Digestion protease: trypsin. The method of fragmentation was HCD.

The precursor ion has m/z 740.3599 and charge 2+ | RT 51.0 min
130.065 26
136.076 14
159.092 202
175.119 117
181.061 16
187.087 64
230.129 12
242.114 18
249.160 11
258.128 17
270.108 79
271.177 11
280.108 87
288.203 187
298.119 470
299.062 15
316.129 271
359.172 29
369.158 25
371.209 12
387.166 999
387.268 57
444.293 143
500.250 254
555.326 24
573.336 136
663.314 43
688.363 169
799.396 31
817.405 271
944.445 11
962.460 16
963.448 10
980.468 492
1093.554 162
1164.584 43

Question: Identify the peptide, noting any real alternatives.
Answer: (ac)-SWALYEDEGVIR [99%]

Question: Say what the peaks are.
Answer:
m/z 136.076: Imm-Y
m/z 159.092: Imm-W
m/z 175.119: y1
m/z 271.177: y2-17
m/z 288.203: y2
m/z 298.119: b2-18
m/z 316.129: b2
m/z 359.172: a3
m/z 369.158: b3-18
m/z 371.209: internal-WAL
m/z 387.166: b3
m/z 387.268: y3
m/z 444.293: y4
m/z 500.250: b4
m/z 555.326: y5-18
m/z 573.336: y5
m/z 663.314: b5
m/z 688.363: y6
m/z 799.396: y7-18
m/z 817.405: y7
m/z 962.460: y8-18
m/z 963.448: y8-17
m/z 980.468: y8
m/z 1093.554: y9
m/z 1164.584: y10

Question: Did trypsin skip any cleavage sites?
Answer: No site was missed.